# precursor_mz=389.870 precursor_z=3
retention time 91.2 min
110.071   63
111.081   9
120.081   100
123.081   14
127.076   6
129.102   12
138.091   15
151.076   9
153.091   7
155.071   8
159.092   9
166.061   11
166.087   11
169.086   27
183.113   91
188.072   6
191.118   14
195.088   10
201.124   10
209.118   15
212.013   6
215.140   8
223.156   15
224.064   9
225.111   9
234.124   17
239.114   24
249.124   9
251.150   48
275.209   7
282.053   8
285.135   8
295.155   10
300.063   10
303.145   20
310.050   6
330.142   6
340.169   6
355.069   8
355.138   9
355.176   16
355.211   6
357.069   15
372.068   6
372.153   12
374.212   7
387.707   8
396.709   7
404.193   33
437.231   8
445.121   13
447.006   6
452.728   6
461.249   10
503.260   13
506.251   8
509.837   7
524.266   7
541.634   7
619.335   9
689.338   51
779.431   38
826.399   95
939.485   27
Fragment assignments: y1 at 166.087, y2 at 303.145, y3 at 404.193, y4 at 503.260, y5 at 689.338, y6 at 826.399, y7 at 939.485, y2-H2O at 285.135, b4-H2O at 461.249, a2 at 201.124, LHW internal at 437.231, HWVT internal at 524.266, imm(H) at 110.071, imm(F) at 120.081, imm(W) at 159.092
Assignment: EVLHWVTHF (high, 99%)
Monoisotopic mass: 1166.5873 Da | Protein: StAR-related lipid transfer protein 7, mitochondrial (STARD7, Q9NQZ5) | Protein positions: 211-219 | Taxon: Homo sapiens | Order taken from the database: E1-V2

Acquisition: The sample comes from Homo sapiens. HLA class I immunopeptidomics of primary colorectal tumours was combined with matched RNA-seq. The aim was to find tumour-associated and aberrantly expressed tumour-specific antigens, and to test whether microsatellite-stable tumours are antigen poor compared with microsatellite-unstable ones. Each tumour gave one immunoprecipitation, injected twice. Conditions of this sample: material: primary tumor tissue (colon); clinical group: colorectal adenocarcinoma; extract: HLA class I peptides (W6/32 immunoprecipitation). Protease treatment was omitted before the peptides were measured. Acquisition was done on Orbitrap Ascend.